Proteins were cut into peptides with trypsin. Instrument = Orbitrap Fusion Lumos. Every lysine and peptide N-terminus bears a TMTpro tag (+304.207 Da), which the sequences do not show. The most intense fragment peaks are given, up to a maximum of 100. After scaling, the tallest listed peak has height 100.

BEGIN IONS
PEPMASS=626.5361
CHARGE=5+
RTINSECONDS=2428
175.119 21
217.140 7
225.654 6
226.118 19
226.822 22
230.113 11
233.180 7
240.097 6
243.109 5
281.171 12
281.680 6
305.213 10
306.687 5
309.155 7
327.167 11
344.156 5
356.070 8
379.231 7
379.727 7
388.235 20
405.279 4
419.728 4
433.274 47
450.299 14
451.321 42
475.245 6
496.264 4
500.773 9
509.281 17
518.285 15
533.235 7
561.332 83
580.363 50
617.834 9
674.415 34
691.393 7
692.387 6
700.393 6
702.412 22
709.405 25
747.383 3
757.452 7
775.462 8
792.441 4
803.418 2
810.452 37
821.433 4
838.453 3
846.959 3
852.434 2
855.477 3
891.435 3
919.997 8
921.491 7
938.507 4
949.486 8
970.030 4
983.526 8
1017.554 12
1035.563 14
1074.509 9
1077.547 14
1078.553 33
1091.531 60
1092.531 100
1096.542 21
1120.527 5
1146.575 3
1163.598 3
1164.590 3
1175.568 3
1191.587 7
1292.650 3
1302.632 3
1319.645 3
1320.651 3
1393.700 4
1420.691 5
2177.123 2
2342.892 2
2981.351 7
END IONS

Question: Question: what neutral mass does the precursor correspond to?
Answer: The value is 3127.644 Da, the product of (m/z − 1.00728) and 5.

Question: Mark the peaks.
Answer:
- 451.321: y1
- 580.363: y2
- 709.405: y3
- 810.452: y4
- 938.507: y5
- 1035.563: y6
- 518.285: y6++
- 433.274: b1
- 561.332: b2
- 674.415: b3
- 775.462: b4
- 983.526: b14++
- 281.680: y2-H2O++
- 691.393: y3-H2O
- 792.441: y4-H2O
- 921.491: y5-NH3
- 509.281: y6-H2O++
- 757.452: b4-H2O
- 405.279: a1
- 226.118: int. PQ
- 230.113: int. TQ
- 243.109: int. QN
- 309.155: int. PQT-H2O
- 327.167: int. PQT
- 344.156: int. TQN
- 496.264: int. NPQR
- 692.387: int. PQRPVN
- 305.213: tag ion

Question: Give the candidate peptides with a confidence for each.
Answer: QQITQNPQRPVNEQQPQTEEK
Est. probability: 0.99

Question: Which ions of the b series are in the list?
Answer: b1, b2, b3, b4 and b14.

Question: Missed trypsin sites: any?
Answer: Zero missed sites.